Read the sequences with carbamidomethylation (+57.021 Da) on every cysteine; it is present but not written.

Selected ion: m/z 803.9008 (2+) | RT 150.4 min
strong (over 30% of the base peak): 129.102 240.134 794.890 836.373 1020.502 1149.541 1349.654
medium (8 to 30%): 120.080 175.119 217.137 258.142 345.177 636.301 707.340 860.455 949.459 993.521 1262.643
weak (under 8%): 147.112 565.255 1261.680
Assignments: [(147.11, "y1"), (565.26, "y5"), (636.30, "y6"), (707.34, "y7"), (836.37, "y8"), (949.46, "y9"), (1020.50, "y10"), (1149.54, "y11"), (1262.64, "y12"), (1349.65, "y13"), (258.14, "b2"), (345.18, "b3"), (129.10, "y1-H2O"), (240.13, "b2-H2O"), (794.89, "precursor-H2O^2")]
Proposed peptide: EKSIEALEAAMTGEK
Posterior probability: 0.99
Calculated mass: 1605.7920 Da
Bonds covered: 10 of 14
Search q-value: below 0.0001
From protein: Lon protease (lon-II, Q88KI8)
Location: 30-44

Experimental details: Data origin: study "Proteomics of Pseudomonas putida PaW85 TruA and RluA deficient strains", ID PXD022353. The sample was taken from Pseudomonas putida KT2440. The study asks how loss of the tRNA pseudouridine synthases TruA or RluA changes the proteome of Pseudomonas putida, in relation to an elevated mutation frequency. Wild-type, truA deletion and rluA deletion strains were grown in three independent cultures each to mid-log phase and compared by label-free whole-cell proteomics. Sample conditions: strain: PaW85 (KT2440 isogenic); material: whole cells; genotype: rluA deletion; medium: M9 glucose + casamino acids; time: mid-log phase. The digestion used trypsin. Which instrument? LTQ Orbitrap XL.